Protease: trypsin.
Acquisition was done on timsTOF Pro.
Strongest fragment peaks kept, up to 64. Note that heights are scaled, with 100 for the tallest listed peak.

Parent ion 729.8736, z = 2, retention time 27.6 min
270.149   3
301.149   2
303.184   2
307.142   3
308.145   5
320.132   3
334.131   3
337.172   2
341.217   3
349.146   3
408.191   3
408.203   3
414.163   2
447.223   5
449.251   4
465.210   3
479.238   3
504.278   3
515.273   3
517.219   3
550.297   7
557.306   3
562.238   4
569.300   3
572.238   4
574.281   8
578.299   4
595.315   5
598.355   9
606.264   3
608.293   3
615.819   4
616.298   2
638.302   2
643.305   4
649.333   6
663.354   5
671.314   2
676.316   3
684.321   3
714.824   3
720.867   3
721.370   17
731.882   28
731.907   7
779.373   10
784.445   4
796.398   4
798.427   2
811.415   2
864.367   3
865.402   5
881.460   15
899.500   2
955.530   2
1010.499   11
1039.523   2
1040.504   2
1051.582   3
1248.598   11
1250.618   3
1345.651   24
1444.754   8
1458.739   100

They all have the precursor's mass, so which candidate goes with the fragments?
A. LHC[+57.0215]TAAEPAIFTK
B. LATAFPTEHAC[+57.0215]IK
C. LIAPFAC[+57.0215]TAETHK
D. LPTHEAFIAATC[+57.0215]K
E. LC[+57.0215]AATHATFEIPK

Answer: D
The matched b and y ions number 1 for A, 3 for B, 1 for C, 12 for D and 2 for E.

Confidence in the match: 99%
Peak assignments: 307.142 [y2]; 408.191 [y3]; 449.251 [b4]; 465.210 [internal PTHE]; 550.297 [a5]; 574.281 [y10^2]; 578.299 [b5]; 616.298 [y11-17^2]; 649.333 [b6]; 663.354 [y6]; 720.867 [precursor-18^2]; 721.370 [precursor-17^2]; 796.398 [b7]; 881.460 [y8]; 1010.499 [y9]; 1248.598 [y11]; 1345.651 [y12]; 1458.739 [precursor]